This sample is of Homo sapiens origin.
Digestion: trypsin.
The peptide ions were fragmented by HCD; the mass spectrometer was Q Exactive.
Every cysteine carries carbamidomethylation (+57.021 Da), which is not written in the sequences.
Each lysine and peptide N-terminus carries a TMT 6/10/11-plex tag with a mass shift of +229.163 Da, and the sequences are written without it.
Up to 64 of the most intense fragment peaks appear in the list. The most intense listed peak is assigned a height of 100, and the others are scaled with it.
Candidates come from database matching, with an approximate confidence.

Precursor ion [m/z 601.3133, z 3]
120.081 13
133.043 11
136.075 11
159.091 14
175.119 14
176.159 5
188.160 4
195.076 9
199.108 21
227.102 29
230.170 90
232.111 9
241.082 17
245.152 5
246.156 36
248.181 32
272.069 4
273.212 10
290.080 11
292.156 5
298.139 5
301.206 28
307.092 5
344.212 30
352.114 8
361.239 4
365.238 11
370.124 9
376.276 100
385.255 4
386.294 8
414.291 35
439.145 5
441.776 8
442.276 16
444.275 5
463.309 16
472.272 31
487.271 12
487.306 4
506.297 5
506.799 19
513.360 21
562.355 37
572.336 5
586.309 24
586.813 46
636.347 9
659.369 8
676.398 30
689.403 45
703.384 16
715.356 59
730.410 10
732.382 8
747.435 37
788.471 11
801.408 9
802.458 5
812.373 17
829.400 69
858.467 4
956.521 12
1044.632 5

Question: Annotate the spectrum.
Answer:
159.091 imm W
230.170 tag ion
298.139 internal PEA
344.212 b1
376.276 y1
444.275 a2
472.272 b2
487.271 y6²⁺
562.355 y2
572.336 a3
659.369 y3-NH3
676.398 y3
715.356 b4
730.410 y4-NH3
747.435 y4
801.408 a5
812.373 b5-NH3
829.400 b5
858.467 y5-H2O

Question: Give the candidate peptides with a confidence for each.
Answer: NQQDNPEANWK, 0.99

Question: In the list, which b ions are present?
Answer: b1, b2, b4 and b5.

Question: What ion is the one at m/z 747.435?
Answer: Peak at m/z 747.435, assigned y4: the last 4 residues (ANWK), charge 1+.

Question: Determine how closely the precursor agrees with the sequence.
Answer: Theoretical m/z 601.3126; mass error +1.1 ppm.